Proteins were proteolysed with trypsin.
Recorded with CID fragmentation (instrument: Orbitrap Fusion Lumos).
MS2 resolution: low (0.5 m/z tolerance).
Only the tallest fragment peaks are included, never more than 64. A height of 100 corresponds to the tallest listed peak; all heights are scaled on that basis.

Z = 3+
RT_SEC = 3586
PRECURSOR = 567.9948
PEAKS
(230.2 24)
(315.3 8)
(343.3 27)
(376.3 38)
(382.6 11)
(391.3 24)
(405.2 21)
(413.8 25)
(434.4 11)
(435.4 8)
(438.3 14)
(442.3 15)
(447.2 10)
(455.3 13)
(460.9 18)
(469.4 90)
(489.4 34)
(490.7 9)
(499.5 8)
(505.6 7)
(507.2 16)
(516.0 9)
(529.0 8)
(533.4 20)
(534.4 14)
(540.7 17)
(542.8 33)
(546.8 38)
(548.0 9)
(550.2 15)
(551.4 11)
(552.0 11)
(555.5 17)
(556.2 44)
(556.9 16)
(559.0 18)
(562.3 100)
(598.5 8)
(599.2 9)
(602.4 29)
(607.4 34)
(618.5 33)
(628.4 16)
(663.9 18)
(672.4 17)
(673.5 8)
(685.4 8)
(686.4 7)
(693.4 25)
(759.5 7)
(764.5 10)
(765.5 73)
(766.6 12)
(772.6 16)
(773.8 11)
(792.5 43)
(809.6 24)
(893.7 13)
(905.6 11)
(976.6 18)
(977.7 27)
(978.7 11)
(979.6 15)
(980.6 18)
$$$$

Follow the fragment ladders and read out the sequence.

The neutral mass of the precursor (m/z 567.9948, 3+) is 1700.963 Da.

y fragments, read from the C-terminus, starting with one water and one proton (19.018):
y1 376.3: +357.3 = K(+229.16)
y2 489.4: +113.1 = L/I
y3 618.5: +129.1 = E
y4 765.5: +147.0 = F
y5 893.7: +128.2 = Q
From the last y ion to the whole peptide (MH+): 808.3 = an open gap

With a proton (1.007) as the starting point, the b ladder from the N-terminus reads:
b? 672.4: +671.4 = an open gap
b? 809.6: +137.2 = H

What the steps support is [671.4 Da]HQFELK[TMT6plex]; they leave the rest open. Leu and Ile weigh the same, so both are written L.

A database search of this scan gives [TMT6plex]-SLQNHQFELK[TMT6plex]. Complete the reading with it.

The gap of 671.4 is [TMT6plex]-SLQN, calculated 671.381.
Total: 1700.962 Da calculated, 1700.963 Da from the precursor.

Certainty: high
Fragment assignments: 376.3 y(1) +K[TMT6plex], 489.4 y(2) +L, 618.5 y(3) +E, 765.5 y(4) +F, 893.7 y(5) +Q, 447.2 y(5)^2, 516.0 y(6)^2 +H, 693.4 y(9)^2 +LQN, 672.4 b(4), 809.6 b(5) +H, 405.2 b(5)^2, 469.4 b(6)^2 +Q, 542.8 b(7)^2 +F, 607.4 b(8)^2 +E, 663.9 b(9)^2 +L, 598.5 b(8)-H2O^2, 562.3 precursor-H2O^3, 673.5 b(4) isotope, 766.6 y(4) isotope